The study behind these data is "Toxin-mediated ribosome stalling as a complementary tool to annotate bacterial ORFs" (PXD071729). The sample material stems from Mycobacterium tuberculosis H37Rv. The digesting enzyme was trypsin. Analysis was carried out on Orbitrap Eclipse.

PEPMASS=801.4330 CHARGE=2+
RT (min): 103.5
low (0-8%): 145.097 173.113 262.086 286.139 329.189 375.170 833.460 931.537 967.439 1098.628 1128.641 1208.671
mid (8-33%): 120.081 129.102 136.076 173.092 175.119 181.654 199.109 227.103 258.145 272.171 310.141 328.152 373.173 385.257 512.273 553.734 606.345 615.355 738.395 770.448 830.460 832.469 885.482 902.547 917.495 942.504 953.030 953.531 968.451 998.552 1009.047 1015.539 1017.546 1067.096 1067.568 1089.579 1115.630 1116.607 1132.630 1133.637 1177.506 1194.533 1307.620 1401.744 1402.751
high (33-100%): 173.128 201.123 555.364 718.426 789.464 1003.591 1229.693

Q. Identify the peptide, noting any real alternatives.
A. SLGDPETIAYGLIPR - near certain

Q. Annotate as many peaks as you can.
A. 175.119 [y1], 272.171 [y2], 385.257 [y3], 555.364 [y5], 718.426 [y6], 789.464 [y7], 902.547 [y8], 1003.591 [y9], 1132.630 [y10], 1229.693 [y11], 615.355 [y11 2+], 1401.744 [y13], 201.123 [b2], 258.145 [b3], 373.173 [b4], 606.345 [y11-H2O 2+], 173.128 [a2], 199.109 [internal PE-CO], 227.103 [internal PE], 286.139 [internal LGD], 310.141 [internal PET-H2O], 328.152 [internal PET], 512.273 [internal PETIA], 136.076 [immonium Y], 1133.637 [y10 M+1], 1402.751 [y13 M+1]

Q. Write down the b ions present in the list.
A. b2, b3 and b4.

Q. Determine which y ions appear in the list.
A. y1, y2, y3, y5, y6, y7, y8, y9, y10, y11 and y13.

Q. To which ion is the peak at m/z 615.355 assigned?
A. The peak at m/z 615.355 is y11 2+: the last 11 residues (PETIAYGLIPR), charge 2+.

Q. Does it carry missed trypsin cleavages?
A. There are none.